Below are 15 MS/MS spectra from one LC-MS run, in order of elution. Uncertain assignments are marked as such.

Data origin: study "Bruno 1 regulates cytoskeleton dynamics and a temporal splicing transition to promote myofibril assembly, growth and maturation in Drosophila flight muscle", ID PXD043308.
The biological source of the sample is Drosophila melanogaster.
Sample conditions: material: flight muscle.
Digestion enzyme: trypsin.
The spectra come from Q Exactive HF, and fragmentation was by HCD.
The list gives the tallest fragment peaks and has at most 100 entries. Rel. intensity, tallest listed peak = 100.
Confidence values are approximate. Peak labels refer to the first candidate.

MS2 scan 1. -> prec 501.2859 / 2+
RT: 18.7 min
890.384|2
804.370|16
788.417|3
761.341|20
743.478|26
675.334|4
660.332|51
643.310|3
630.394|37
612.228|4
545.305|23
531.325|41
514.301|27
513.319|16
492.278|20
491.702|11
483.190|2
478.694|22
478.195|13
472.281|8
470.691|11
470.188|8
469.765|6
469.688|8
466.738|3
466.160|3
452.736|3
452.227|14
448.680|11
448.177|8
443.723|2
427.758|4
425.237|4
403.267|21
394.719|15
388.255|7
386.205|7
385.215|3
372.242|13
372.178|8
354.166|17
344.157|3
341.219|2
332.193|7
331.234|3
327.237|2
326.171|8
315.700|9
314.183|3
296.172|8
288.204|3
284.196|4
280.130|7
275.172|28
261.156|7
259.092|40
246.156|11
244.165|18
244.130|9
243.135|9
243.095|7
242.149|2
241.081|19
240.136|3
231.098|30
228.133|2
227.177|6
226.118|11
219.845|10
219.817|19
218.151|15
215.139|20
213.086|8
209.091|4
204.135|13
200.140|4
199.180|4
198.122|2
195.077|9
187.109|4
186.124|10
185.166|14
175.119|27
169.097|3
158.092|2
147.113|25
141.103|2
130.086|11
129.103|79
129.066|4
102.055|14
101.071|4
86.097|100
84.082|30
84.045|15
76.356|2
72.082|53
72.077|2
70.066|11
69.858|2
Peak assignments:
mz,ion
72.082,imm(V)
84.045,imm(E-H2O)
84.082,imm(K-NH3)
86.097,imm(L/I)
101.071,imm(Q)
102.055,a1
129.103,y1-H2O
130.086,y1-NH3
147.113,y1
200.140,y2-H2O
215.139,int(EL-CO)
218.151,y2
228.133,int(VQ)
231.098,a2
241.081,b2-H2O
243.135,int(EL)
259.092,b2
314.183,int(QK(+57.02))
315.700,y5²⁺
341.219,int(LVQ)
354.166,b3-H2O
372.178,b3
372.242,y6²⁺
403.267,y3
427.758,y7-H2O²⁺
492.278,prec-H2O²⁺
513.319,y4-H2O
514.301,y4-NH3
531.325,y4
630.394,y5
743.478,y6
Candidate peptides:
1) EELVQK(+57.02)AK - 0.75
Precursor neutral mass: 1000.557 Da

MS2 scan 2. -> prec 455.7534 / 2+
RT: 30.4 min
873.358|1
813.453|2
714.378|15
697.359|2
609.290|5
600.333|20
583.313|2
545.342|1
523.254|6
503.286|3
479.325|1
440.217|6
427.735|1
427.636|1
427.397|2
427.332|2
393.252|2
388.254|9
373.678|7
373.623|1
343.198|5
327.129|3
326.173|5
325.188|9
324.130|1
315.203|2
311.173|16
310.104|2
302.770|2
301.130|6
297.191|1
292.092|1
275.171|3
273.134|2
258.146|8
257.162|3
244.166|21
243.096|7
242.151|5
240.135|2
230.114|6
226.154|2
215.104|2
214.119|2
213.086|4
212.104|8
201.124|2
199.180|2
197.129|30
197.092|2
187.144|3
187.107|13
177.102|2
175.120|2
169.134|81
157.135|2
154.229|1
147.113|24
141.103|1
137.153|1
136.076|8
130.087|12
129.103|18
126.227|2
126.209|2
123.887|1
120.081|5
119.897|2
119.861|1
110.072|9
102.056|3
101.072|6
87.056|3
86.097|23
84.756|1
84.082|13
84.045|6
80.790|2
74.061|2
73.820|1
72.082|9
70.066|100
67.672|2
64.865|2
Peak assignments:
mz,ion
70.066,imm(P)
72.082,imm(V)
84.045,imm(Q-NH3)
84.082,imm(K-NH3)
86.097,imm(L/I)
87.056,imm(N)
101.072,imm(Q)
129.103,y1-H2O
130.087,y1-NH3
147.113,y1
169.134,a2
197.129,b2
212.104,int(NP)
213.086,int(PD)
214.119,int(VN)
242.151,int(LQ)
257.162,y2-H2O
258.146,y2-NH3
275.171,y2
311.173,b3
326.173,int(PDL)
327.129,int(NPD)
388.254,y3
440.217,int(NPDL)
503.286,y4
523.254,b5
583.313,y5-NH3
600.333,y5
697.359,y6-NH3
714.378,y6
813.453,y7
Candidate peptides:
1) PVNPDLQK - 0.99
Backbone bonds with an ion: 7 of 7; Taxon: Drosophila melanogaster; Precursor neutral mass: 909.492 Da

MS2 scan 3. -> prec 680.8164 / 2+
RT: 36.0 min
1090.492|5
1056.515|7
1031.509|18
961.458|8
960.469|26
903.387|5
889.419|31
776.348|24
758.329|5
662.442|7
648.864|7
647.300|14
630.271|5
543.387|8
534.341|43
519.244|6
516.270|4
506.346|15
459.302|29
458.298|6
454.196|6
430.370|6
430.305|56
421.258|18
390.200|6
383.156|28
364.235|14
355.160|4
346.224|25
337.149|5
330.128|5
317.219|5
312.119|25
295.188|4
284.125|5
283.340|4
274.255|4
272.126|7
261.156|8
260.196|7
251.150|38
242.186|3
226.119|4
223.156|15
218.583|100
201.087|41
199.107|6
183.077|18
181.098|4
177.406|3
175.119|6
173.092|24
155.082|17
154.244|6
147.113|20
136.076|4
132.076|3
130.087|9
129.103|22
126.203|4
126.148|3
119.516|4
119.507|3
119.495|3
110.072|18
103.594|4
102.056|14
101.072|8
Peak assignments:
mz,ion
101.072,imm(Q)
102.056,a1
129.103,y1-H2O
130.087,y1-NH3
147.113,y1
173.092,a2
183.077,b2-H2O
201.087,b2
261.156,y2
272.126,int(AEA)
312.119,b3-H2O
330.128,b3
383.156,b4-H2O
390.200,y3
454.196,b5-H2O
519.244,y4
630.271,y5-NH3
647.300,y5
758.329,y6-H2O
776.348,y6
889.419,y7
960.469,y8
1031.509,y9
Candidate peptides:
1) EAEAALEQEENK - 0.99
Backbone bonds with an ion: 10 of 11; Precursor neutral mass: 1359.618 Da; Specificity: one end was not made by the enzyme

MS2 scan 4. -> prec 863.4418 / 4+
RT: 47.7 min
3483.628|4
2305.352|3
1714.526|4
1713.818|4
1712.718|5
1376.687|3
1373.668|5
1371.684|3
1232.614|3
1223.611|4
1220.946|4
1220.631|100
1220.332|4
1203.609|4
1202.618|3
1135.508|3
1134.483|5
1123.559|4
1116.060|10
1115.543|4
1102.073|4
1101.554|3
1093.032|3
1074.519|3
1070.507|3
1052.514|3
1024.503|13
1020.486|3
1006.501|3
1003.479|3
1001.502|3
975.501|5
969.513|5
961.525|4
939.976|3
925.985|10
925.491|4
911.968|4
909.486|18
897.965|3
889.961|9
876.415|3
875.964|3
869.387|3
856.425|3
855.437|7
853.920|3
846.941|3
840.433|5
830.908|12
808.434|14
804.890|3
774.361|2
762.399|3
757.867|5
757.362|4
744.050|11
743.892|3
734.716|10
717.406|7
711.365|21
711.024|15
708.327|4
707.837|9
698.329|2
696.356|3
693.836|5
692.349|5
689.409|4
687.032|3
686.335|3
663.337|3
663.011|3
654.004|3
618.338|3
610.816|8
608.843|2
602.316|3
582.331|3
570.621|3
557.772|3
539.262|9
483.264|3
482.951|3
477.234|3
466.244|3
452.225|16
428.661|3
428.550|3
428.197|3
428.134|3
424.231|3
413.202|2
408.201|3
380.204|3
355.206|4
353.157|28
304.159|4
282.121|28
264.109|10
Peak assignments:
mz,ion
264.109,b3-H2O
282.121,b3
353.157,b4
355.206,y3
413.202,int(PVDT)
424.231,a5
452.225,b5
466.244,y4-NH3
483.264,y4
539.262,b6
557.772,b12²⁺
570.621,b17³⁺
582.331,y5
610.816,y11²⁺
654.004,b19³⁺
692.349,b20³⁺
707.837,b14²⁺
711.365,y6
757.362,b15²⁺
757.867,b15²⁺ M+1
808.434,y7
855.437,b17²⁺
909.486,y8
911.968,b18²⁺
969.513,y18²⁺
1006.501,y9-H2O
1024.503,y9
1116.060,b22²⁺
1123.559,y10
1202.618,y11-H2O
1203.609,y11-NH3
1220.631,y11
Candidate peptides:
1) SGHAVSPINHGGYHVPVIHN(+0.98)GVPVDTPEVQHAK - 0.90
Backbone bonds with an ion: 20 of 32; Taxon: Drosophila melanogaster; Precursor neutral mass: 3449.738 Da

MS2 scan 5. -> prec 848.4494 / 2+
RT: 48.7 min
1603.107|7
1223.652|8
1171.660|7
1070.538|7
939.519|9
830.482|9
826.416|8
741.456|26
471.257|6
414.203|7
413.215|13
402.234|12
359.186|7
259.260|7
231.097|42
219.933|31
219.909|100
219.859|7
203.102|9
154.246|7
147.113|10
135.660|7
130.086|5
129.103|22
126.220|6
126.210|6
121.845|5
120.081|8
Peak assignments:
mz,ion
129.103,y1-H2O
130.086,y1-NH3
147.113,y1
203.102,a2
231.097,b2
413.215,y3
826.416,y6
1223.652,y10
Candidate peptides:
1) TEIQGLNIHYIHEK selected as M+1 - 0.90
Backbone bonds with an ion: 5 of 13; Taxon: Drosophila melanogaster; Precursor neutral mass: 1694.884 Da (M+1 peak)

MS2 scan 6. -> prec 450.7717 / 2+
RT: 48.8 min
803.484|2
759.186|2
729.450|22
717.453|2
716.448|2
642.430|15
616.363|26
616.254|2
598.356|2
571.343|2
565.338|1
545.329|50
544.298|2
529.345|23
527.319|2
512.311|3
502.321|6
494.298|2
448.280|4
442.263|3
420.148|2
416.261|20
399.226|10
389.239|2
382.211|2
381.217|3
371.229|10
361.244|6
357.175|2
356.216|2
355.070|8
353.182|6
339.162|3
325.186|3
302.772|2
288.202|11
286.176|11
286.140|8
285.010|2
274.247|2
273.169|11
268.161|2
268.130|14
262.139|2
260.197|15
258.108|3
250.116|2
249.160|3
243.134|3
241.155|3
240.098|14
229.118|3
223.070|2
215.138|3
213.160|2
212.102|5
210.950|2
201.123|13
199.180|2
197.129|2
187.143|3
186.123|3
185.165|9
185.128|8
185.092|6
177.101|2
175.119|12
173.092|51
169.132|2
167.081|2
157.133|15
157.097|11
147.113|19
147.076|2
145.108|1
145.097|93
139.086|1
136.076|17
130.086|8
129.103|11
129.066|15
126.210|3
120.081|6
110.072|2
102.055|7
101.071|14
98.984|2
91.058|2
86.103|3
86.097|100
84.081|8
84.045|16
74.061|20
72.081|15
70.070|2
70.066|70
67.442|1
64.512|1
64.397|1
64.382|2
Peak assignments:
mz,ion
70.066,imm(P)
74.061,imm(T)
84.045,imm(E-H2O)
84.081,imm(K-NH3)
86.097,imm(L/I)
102.055,imm(E)
129.103,y1-H2O
130.086,y1-NH3
147.113,y1
157.097,a2
167.081,b2-H2O
185.092,b2
260.197,y2
268.130,b3-H2O
286.140,b3
356.216,int(ILE)
371.229,y3-H2O
381.217,b4-H2O
389.239,y3
399.226,b4
442.263,prec-NH3²⁺
494.298,b5-H2O
502.321,y4
512.311,b5
716.448,y6
803.484,y7
Candidate peptides:
1) PSTILELK - 0.95
Backbone bonds with an ion: 7 of 7; Precursor neutral mass: 899.529 Da

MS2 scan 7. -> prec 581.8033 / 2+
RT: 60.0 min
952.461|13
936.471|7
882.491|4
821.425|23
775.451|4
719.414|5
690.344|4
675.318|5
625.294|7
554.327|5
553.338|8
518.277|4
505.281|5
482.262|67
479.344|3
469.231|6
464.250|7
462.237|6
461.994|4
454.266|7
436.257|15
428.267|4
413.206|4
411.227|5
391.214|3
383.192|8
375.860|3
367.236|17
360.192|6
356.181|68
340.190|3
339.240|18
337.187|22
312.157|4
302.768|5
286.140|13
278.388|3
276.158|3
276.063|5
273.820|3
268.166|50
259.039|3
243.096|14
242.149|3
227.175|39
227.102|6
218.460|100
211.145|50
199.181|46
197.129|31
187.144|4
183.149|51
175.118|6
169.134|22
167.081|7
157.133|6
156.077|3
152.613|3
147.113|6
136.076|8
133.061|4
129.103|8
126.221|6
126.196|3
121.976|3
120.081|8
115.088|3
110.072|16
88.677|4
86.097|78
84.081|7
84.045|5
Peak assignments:
mz,ion
84.045,imm(E-H2O)
84.081,imm(K-NH3)
86.097,imm(L/I)
129.103,y1-H2O
136.076,imm(Y)
147.113,y1
183.149,a2
211.145,b2
276.158,y2
360.192,int(PVY)
462.237,y3
625.294,y4
675.318,int(PVYWE)
821.425,y6
952.461,y7
Candidate peptides:
1) PLMPVYWEK - 0.75
Precursor neutral mass: 1161.592 Da

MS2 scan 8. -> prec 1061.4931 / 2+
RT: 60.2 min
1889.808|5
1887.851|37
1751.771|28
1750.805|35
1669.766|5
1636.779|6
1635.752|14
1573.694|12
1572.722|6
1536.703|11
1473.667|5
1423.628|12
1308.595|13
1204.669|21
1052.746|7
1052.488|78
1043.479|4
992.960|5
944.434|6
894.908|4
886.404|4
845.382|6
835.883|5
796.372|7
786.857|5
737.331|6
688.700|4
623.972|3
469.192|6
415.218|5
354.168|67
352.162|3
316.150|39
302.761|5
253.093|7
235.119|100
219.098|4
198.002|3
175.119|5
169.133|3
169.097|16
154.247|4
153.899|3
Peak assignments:
mz,ion
169.097,int(PA)
219.098,y2
235.119,b2
253.093,int(HD)
316.150,y3
352.162,int(HDV)
354.168,b3-H2O
415.218,y4
469.192,b4-H2O
796.372,b7-H2O
845.382,b15-H2O²⁺
894.908,b16-H2O²⁺
944.434,y17²⁺
992.960,y18²⁺
1052.488,prec-H2O²⁺
1308.595,y12
1423.628,y13
1536.703,y14
1750.805,y16
1887.851,y17
Candidate peptides:
1) HPHDVIDELNEGSIEVPAE with a sodium ion in place of a proton (+21.982 Da) (unlocalised) - 0.90
Taxon: Drosophila melanogaster; Precursor neutral mass: 2120.972 Da

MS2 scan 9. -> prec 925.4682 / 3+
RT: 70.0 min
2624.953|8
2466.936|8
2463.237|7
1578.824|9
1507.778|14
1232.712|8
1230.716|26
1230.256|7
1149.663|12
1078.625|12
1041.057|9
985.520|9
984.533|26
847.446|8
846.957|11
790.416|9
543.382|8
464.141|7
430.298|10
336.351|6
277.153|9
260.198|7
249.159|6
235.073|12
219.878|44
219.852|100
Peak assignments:
mz,ion
235.073,b2
260.198,y2
430.298,y4
464.141,b4
543.382,y5
984.533,y19²⁺
1041.057,y20²⁺
1078.625,y11
1149.663,y12
1507.778,y15
1578.824,y16
Candidate peptides:
1) M(+15.99)SDNQTIYLLADNEAGHNGAVLGLLK selected as M+1 - 0.90
Backbone bonds with an ion: 11 of 25; Taxon: Drosophila melanogaster; Precursor neutral mass: 2773.383 Da (M+1 peak)

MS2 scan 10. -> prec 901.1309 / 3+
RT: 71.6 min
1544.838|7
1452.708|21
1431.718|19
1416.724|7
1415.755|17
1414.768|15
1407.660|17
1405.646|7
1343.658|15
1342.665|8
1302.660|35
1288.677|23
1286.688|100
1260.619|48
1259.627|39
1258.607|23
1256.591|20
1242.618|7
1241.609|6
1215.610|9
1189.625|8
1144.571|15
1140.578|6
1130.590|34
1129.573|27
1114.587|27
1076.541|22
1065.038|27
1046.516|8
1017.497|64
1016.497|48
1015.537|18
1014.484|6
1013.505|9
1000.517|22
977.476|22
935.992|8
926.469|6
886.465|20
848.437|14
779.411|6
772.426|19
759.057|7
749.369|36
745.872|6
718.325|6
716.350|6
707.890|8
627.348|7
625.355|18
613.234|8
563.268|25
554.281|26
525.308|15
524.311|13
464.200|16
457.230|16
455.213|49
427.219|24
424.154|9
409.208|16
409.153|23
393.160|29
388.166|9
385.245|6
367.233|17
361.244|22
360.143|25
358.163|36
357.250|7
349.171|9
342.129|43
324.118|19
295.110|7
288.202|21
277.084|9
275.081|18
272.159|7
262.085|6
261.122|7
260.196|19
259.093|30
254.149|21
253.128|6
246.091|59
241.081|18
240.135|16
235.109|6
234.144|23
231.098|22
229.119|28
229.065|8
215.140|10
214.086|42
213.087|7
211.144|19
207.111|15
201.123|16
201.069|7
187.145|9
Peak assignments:
mz,ion
231.098,a2
234.144,y2
241.081,b2-H2O
259.093,b2
342.129,b3-H2O
349.171,y3
358.163,int(VEE)
360.143,b3
385.245,int(VSVV)
455.213,b4-H2O
457.230,int(VEEV)
464.200,y4
554.281,b5-H2O
563.268,y5
625.355,int(PIVEVS)
707.890,y13²⁺
749.369,y7
772.426,y14²⁺
848.437,y8
886.465,y16²⁺
935.992,y17²⁺
977.476,y9
1000.517,y18²⁺
1065.038,y19²⁺
1076.541,y10
1114.587,y20²⁺
1189.625,y11
1286.688,y12
1414.768,y13
Candidate peptides:
1) EETLVEEVVEEKPIVEVSVVDDSK selected as M+1 - 0.99
Backbone bonds with an ion: 19 of 23; Taxon: Drosophila melanogaster; Precursor neutral mass: 2700.371 Da (M+1 peak)

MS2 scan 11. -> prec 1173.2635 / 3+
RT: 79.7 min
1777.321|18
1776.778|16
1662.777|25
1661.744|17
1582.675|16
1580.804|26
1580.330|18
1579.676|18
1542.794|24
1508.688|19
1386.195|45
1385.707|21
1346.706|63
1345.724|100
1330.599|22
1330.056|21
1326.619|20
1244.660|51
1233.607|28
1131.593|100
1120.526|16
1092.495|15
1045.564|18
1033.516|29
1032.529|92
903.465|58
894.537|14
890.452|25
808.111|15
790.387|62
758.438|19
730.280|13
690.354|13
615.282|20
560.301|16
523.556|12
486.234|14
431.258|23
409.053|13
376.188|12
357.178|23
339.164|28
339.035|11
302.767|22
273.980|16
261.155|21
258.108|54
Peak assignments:
mz,ion
258.108,b2
261.155,y2
339.164,b3-H2O
357.178,b3
376.188,int(VFE)
431.258,y4
486.234,b4-H2O
560.301,y5
615.282,b5-H2O
790.387,y7
903.465,y8
1032.529,y9
1131.593,y10
1233.607,b10
1244.660,y11
1345.724,y12
1385.707,y25²⁺
1580.330,y28²⁺
1661.744,b14
Candidate peptides:
1) EQVFEITETRPSDEPLAEVTIVELTEEGLNK selected as M+2 - 0.90
Backbone bonds with an ion: 14 of 30; Taxon: Drosophila melanogaster; Precursor neutral mass: 3516.769 Da (M+2 peak)

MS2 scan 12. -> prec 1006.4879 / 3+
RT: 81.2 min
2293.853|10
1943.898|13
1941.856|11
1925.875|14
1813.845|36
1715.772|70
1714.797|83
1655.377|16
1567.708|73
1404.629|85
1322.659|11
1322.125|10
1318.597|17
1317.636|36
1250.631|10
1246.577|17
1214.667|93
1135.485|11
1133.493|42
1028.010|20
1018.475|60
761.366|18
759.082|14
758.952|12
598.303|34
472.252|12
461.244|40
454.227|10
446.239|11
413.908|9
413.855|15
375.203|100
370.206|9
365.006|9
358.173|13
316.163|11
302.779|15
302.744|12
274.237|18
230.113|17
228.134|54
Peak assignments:
mz,ion
228.134,b2
230.113,int(TQ)
316.163,y3-NH3
358.173,b3-NH3
370.206,int(QLQ)
375.203,b3
446.239,b4
461.244,y5
598.303,y6
761.366,y7
1018.475,y9
1133.493,y10
1246.577,y11
1567.708,y14
1813.845,y16
Candidate peptides:
1) NLFAASETQLQVFYSALDQEYHGASAR selected as M+1 - 0.95
Backbone bonds with an ion: 11 of 26; Taxon: Drosophila melanogaster; Precursor neutral mass: 3016.442 Da (M+1 peak)

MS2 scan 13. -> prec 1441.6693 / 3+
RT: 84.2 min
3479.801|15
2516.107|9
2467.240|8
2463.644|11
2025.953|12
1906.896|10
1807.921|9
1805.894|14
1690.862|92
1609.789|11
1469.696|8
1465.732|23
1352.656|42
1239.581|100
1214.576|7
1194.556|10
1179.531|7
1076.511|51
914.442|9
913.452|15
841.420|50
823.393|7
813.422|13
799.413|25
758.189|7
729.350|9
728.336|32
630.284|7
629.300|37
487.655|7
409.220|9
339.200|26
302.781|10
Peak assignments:
mz,ion
339.200,int(PQL)
409.220,y3
629.300,y5
728.336,b7
799.413,y7
813.422,a8
823.393,b8-H2O
841.420,b8
913.452,y8
1076.511,y9
1214.576,b11
1239.581,y10
1352.656,y11
1465.732,y12
1469.696,b13-H2O
1690.862,y14
1805.894,y15
1906.896,b16
2025.953,y17
2516.107,b21
Candidate peptides:
1) LSHGFGEIPEFSWYQQIEM(+15.99)GYDPQLIYYNGIGYSFR selected as M+2 - 0.60
2) LSHGFGEIPEFSWYQ(+0.98)QIEM(+15.99)GYDPQLIYYNGIGYSFR selected as M+1 - 0.15
3) LSHGFGEIPEFSWYQQ(+0.98)IEM(+15.99)GYDPQLIYYNGIGYSFR selected as M+1 - 0.15
Taxon: Drosophila melanogaster; Precursor neutral mass: 4321.986 Da (M+2 peak)

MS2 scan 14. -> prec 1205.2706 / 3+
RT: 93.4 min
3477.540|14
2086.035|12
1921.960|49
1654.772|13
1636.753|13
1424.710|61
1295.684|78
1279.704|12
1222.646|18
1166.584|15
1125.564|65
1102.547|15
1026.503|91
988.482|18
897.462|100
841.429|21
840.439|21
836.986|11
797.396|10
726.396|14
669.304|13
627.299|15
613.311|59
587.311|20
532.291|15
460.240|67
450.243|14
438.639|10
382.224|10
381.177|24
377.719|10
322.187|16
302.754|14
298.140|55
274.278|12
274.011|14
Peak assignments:
mz,ion
298.140,int(PEA)
322.187,y2
450.243,y3
613.311,y4
627.299,int(PEATVE)
726.396,y5
840.439,y6
897.462,y7
988.482,b8
1026.503,y8
1125.564,y9
1295.684,y11
1424.710,y12
1921.960,y17
Candidate peptides:
1) FSPIWDEILSTNTSVPEATVEGLVEGNIYQFR selected as M+2 - 0.85
2) FSPIWDEILSTN(+0.98)TSVPEATVEGLVEGNIYQFR selected as M+1 - 0.05
Backbone bonds with an ion: 12 of 31; Taxon: Drosophila melanogaster; Precursor neutral mass: 3612.790 Da (M+2 peak)

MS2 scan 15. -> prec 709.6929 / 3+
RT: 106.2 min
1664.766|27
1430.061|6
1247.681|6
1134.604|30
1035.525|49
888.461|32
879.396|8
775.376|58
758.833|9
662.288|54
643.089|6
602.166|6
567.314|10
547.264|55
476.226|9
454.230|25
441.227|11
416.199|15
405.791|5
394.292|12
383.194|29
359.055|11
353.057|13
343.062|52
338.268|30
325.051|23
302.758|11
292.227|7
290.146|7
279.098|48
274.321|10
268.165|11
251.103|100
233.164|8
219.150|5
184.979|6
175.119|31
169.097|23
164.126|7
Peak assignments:
mz,ion
169.097,int(PA)
175.119,y1
251.103,a2
268.165,int(PAV)
279.098,b2
290.146,y2
383.194,int(PAVD)
454.230,int(PAVDA)
476.226,y3
547.264,y4
567.314,int(PAVDAI)
662.288,y5
775.376,y6
879.396,b8
888.461,y7
1035.525,y8
1134.604,y9
1247.681,y10
Candidate peptides:
1) DYFPAVDAIVFLIDAWDR selected as M+1 - 0.99
Backbone bonds with an ion: 11 of 17; Taxon: Drosophila melanogaster; Precursor neutral mass: 2126.057 Da (M+1 peak)